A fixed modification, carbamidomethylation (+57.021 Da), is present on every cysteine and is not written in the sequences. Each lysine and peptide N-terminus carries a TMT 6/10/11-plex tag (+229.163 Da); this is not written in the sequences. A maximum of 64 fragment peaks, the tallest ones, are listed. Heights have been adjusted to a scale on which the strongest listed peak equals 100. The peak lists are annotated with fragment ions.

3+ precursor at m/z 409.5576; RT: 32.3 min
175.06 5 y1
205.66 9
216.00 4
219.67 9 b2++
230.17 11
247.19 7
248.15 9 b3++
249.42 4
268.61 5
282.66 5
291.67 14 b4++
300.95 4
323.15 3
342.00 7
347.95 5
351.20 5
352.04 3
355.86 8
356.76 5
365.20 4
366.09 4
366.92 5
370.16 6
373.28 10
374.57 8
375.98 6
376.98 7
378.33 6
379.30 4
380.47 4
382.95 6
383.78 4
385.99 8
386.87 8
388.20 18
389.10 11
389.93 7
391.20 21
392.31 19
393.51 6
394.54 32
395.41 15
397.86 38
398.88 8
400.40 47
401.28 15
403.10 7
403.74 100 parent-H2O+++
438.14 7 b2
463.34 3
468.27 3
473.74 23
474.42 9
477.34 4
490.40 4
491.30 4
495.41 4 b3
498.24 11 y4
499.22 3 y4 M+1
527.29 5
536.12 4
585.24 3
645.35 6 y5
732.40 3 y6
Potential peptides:
1. AHGSFSHVR - very strong
Molecular formula: C51[13C]4H84N17[15N]O14
Monoisotopic mass: 1225.6519 Da
Mass error: -0.8 ppm
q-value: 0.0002
From protein: EH domain-binding protein 1-like protein 1 (EHBP1L1, Q8N3D4)
Location: 1270-1278
Measured neutral mass: 1225.651 Da
Residues whose order the peaks leave open: A1-H2, S6-V8

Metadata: Species of origin: Homo sapiens. Digestion: trypsin. Measured on Orbitrap Fusion (CID). Fragment m/z values are accurate only to about 0.5.